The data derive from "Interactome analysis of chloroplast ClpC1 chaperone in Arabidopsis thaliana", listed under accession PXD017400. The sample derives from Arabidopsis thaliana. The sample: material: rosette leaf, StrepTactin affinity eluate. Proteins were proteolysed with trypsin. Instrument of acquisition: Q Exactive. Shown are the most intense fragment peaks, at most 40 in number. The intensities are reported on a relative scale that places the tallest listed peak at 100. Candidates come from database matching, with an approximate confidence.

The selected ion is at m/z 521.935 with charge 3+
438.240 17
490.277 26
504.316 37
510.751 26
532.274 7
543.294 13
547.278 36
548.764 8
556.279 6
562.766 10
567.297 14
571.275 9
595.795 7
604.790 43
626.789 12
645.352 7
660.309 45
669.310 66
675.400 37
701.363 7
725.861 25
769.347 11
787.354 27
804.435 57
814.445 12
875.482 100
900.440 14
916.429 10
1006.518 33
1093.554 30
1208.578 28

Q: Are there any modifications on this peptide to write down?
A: Yes, this peptide has carbamidomethylation on K9.

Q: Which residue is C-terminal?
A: Arginine [R].

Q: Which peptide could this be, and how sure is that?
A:
1) LLEDSMAEK(cam)MLAR, 85%

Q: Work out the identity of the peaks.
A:
- y4, 490.277
- y5, 675.400
- y6, 804.435
- y7, 875.482
- y7^2, 438.240
- y8, 1006.518
- y9, 1093.554
- y9^2, 547.278
- y10, 1208.578
- y10^2, 604.790
- y11^2, 669.310
- y12^2, 725.861
- y10-H2O^2, 595.795
- y11-H2O^2, 660.309